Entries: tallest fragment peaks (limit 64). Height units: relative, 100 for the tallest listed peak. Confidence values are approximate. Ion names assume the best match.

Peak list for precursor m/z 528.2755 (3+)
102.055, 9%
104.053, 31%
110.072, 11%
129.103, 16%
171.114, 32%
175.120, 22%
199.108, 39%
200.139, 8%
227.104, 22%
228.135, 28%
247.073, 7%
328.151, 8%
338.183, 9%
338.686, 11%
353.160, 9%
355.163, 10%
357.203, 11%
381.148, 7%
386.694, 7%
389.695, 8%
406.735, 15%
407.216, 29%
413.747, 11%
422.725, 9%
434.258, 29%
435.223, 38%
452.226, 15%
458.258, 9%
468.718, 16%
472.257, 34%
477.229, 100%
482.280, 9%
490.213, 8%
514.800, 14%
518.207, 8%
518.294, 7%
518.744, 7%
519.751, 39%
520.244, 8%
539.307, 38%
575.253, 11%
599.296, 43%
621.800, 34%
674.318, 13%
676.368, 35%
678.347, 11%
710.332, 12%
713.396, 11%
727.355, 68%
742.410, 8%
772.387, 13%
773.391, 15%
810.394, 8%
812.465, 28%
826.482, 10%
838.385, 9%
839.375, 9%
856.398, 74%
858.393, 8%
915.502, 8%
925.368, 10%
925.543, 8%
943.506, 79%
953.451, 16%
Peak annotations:
m/z 175.120: y1
m/z 482.280: y4
m/z 539.307: y5
m/z 676.368: y6
m/z 338.686: y6++
m/z 407.216: y7++
m/z 621.800: y11++
m/z 678.347: y12++
m/z 228.135: b2
m/z 519.751: y10-H2O++
m/z 520.244: y10-NH3++
m/z 200.139: a2
m/z 110.072: immonium H
Proposed peptides:
1. INIWGADHHGHVAR | 99%
Mods: none
Calculated mass: 1581.7913 Da
Precursor mass error: +8.4 ppm
Bonds covered: 7 of 13
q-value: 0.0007
Observed mass: 1581.805 Da
Peptide ends: one end was not made by the enzyme
Order not shown by the fragments: I1-N2, W4-D7, H11-A13

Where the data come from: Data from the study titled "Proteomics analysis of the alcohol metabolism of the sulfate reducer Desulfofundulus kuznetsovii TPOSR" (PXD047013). The sample was sourced from Desulfofundulus sp. TPOSR. Enzyme used for proteolysis: trypsin. The spectra come from Orbitrap Exploris 480, and fragmentation was by HCD.